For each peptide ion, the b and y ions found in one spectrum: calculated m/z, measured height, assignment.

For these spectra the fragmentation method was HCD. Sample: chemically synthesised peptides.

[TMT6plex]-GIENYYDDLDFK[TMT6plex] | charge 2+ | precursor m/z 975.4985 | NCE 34
    1663.805 <100> [y11+]
    1574.721 <400> [b11+]
    1550.721 <600> [y10+]
    1427.653 <3899> [b10+]
    1421.679 <800> [y9+]
    1312.626 <600> [b9+]
    1307.636 <700> [y8+]
    1199.542 <3100> [b8+]
    1144.572 <1300> [y7+]
    1084.515 <2300> [b7+]
    981.509 <1100> [y6+]
    969.488 <900> [b6+]
    866.482 <2400> [y5+]
    806.425 <1700> [b5+]
    751.455 <3200> [y4+]
    643.361 <2199> [b4+]
    638.371 <1200> [y3+]
    529.318 <2500> [b3+]
    523.344 <9999> [y2+]
    400.276 <1899> [b2+]
    376.276 <2400> [y1+]
    287.192 <1400> [b1+]

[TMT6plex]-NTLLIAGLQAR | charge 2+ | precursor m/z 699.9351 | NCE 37
    1153.714 <900> [b9+]
    1055.657 <3501> [y10+]
    1025.656 <1700> [b8+]
    954.609 <3300> [y9+]
    912.572 <5800> [b7+]
    855.550 <2800> [b6+]
    841.525 <4899> [y8+]
    784.513 <5097> [b5+]
    728.441 <3899> [y7+]
    671.429 <9999> [b4+]
    615.357 <3701> [y6+]
    558.345 <6298> [b3+]
    544.320 <1800> [y5+]
    487.299 <500> [y4+]
    445.261 <4799> [b2+]
    374.215 <700> [y3+]
    344.213 <4699> [b1+]
    246.156 <900> [y2+]
    175.119 <5497> [y1+]

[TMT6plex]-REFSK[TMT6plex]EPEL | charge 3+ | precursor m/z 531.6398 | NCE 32
    1078.598 <800> [y7+]
    731.409 <2400> [b8++]
    618.361 <9999> [b6++]
    553.840 <1600> [b5++]
    539.803 <1200> [y7++]
    375.211 <800> [b4++]
    358.197 <9599> [y3+]
    331.695 <800> [b3++]
    261.145 <800> [y2+]
    258.161 <2400> [b2++]
    193.639 <800> [b1++]
    132.102 <2400> [y1+]

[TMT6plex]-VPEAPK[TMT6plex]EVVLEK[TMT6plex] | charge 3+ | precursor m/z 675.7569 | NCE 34
    945.582 <200> [y6+]
    849.016 <9999> [y11++]
    825.498 <300> [b11++]
    816.539 <400> [y5+]
    800.490 <200> [y10++]
    760.976 <500> [b10++]
    735.968 <1700> [y9++]
    717.471 <700> [y4+]
    704.434 <900> [b9++]
    700.450 <2199> [y8++]
    654.900 <1000> [b8++]
    626.371 <500> [b4+]
    618.402 <800> [y3+]
    605.366 <1000> [b7++]
    555.334 <600> [b3+]
    540.845 <400> [b6++]
    505.318 <600> [y2+]
    376.276 <800> [y1+]
    329.239 <6098> [b1+]

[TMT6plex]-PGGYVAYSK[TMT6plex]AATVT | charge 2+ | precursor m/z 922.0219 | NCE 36
    1239.715 <700> [y10+]
    1140.646 <1400> [y9+]
    1069.609 <1200> [y8+]
    1024.530 <1200> [b8+]
    937.498 <1999> [b7+]
    906.546 <1800> [y7+]
    862.493 <3798> [b13++]
    819.514 <1000> [y6+]
    812.959 <9999> [b12++]
    774.435 <3401> [b6+]
    762.435 <8900> [b11++]
    726.916 <6201> [b10++]
    703.398 <3401> [b5+]
    691.398 <5297> [b9++]
    604.329 <4599> [b4+]
    441.266 <1899> [b3+]
    384.244 <1400> [b2+]

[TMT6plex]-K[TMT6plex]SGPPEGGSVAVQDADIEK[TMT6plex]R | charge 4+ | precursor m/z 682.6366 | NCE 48
    1373.759 <400> [y10+]
    1302.721 <400> [y9+]
    1255.705 <300> [b9+]
    1203.653 <500> [y8+]
    1168.673 <300> [b8+]
    1098.581 <200> [b18++]
    1075.594 <700> [y7+]
    960.568 <1200> [y6+]
    889.530 <300> [y5+]
    774.503 <2099> [y4+]
    731.482 <1500> [b3+]
    713.409 <900> [b11++]
    687.383 <400> [y10++]
    677.890 <1600> [b10++]
    674.460 <1200> [b2+]
    661.419 <400> [y3+]
    651.864 <300> [y9++]
    628.356 <6601> [b9++]
    587.428 <1999> [b1+]
    584.840 <5000> [b8++]
    556.329 <2500> [b7++]
    538.301 <200> [y7++]
    532.377 <2600> [y2+]
    527.818 <3401> [b6++]
    480.787 <2700> [y6++]
    463.297 <300> [b5++]
    445.269 <200> [y5++]
    414.771 <3701> [b4++]
    387.755 <4899> [y4++]
    366.244 <9999> [b3++]
    337.734 <3100> [b2++]
    331.213 <400> [y3++]
    294.218 <1600> [b1++]
    266.692 <4599> [y2++]
    175.119 <6801> [y1+]

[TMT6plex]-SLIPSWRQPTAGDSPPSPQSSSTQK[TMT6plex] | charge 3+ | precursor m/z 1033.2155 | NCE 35
    1725.912 <555> [b14+]
    1638.880 <1111> [b13+]
    1459.759 <3056> [y12+]
    1391.222 <278> [y24++]
    1372.727 <2221> [y11+]
    1334.680 <555> [y23++]
    1278.138 <4167> [y22++]
    1275.674 <2500> [y10+]
    1178.621 <1111> [y9+]
    1116.584 <555> [b19++]
    1091.589 <4721> [y8+]
    1004.029 <1111> [b17++]
    994.537 <555> [y7+]
    960.512 <278> [b16++]
    913.534 <278> [b6+]
    911.986 <555> [b15++]
    866.478 <2221> [y6+]
    863.460 <2500> [b14++]
    819.944 <9999> [b13++]
    779.446 <1111> [y5+]
    762.430 <555> [b12++]
    727.455 <278> [b5+]
    698.401 <278> [b10++]
    692.414 <1389> [y4+]
    686.867 <4167> [y11++]
    605.382 <1111> [y3+]
    599.351 <555> [b8++]
    546.298 <833> [y8++]
    543.370 <7778> [b3+]
    535.321 <1111> [b7++]
    504.334 <1111> [y2+]
    430.286 <5278> [b2+]
    376.276 <2221> [y1+]
    317.202 <2221> [b1+]